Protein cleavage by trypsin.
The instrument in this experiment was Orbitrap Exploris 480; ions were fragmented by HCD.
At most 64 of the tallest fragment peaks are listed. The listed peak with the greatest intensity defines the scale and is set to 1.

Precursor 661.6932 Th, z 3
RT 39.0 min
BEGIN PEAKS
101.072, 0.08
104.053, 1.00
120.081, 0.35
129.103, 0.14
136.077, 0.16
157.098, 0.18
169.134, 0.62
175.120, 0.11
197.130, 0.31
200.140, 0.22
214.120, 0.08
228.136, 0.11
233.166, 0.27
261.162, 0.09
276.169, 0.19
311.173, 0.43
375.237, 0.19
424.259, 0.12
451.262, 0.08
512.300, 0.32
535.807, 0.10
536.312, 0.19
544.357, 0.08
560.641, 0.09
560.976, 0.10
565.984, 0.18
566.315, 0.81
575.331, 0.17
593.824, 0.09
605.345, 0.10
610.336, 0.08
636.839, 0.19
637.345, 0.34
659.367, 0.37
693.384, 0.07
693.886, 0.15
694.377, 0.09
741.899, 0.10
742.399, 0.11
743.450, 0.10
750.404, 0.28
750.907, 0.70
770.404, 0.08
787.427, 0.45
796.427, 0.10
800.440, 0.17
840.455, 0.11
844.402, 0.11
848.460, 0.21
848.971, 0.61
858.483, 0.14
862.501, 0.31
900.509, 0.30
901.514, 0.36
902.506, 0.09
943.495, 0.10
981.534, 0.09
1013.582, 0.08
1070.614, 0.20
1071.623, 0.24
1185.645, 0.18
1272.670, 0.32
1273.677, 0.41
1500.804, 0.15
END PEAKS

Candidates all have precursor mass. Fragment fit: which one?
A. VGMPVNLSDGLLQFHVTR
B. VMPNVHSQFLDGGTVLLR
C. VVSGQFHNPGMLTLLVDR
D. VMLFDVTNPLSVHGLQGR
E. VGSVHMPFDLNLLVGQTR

Choice A, VGMPVNLSDGLLQFHVTR. Matched fragment ions of the b and y series: 17 for A, 1 for B, 1 for C, 1 for D and 4 for E.

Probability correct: 99%
Peak assignments:
y1 175.120
y2 276.169
y3 375.237
y4 512.300
y5 659.367
y6 787.427
y7 900.509
y8 1013.582
y9 1070.614
y9^2+ 535.807
y10 1185.645
y11 1272.670
y11^2+ 636.839
y12^2+ 693.384
y13^2+ 750.404
y15^2+ 848.460
y15^3+ 565.984
b2 157.098
y6-17 770.404
y13-17^2+ 741.899
a2 129.103
int PVN 311.173
int PVNL 424.259
Imm-Q 101.072
Imm-M 104.053
Imm-F 120.081
y13-17^2+ isotope 742.399
y9 isotope 1071.623
y11 isotope 1273.677